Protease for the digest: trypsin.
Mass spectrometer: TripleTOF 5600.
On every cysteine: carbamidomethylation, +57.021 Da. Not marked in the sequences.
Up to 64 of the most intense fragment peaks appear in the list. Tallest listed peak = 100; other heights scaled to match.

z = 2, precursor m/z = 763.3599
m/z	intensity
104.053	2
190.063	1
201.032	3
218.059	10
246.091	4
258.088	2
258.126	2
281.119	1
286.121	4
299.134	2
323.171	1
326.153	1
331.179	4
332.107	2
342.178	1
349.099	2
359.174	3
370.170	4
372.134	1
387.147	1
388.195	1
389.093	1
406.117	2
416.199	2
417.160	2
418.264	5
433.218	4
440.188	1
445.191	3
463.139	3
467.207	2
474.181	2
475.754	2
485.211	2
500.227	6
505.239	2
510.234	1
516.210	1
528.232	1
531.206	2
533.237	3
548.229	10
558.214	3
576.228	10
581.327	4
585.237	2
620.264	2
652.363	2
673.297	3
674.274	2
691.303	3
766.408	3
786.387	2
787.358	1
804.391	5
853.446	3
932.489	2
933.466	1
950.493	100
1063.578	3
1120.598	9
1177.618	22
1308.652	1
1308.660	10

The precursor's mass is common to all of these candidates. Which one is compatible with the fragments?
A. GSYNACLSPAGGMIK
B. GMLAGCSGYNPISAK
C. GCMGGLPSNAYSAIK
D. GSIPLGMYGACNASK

C, which is GCMGGLPSNAYSAIK.

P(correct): 99%
Fragment ions:
104.053 imm M
190.063 a2
218.059 b2
246.091 internal-MGG
299.134 internal-PSN
349.099 b3
359.174 internal-MGGL
370.170 internal-PSNA
406.117 b4
418.264 y4
463.139 b5
475.754 y9++
533.237 internal-PSNAY
548.229 a6
558.214 b6-H2O
576.228 b6
581.327 y5
620.264 internal-PSNAYS
652.363 y6
766.408 y7
853.446 y8
932.489 y9-H2O
933.466 y9-NH3
950.493 y9
1063.578 y10
1120.598 y11
1177.618 y12
1308.660 y13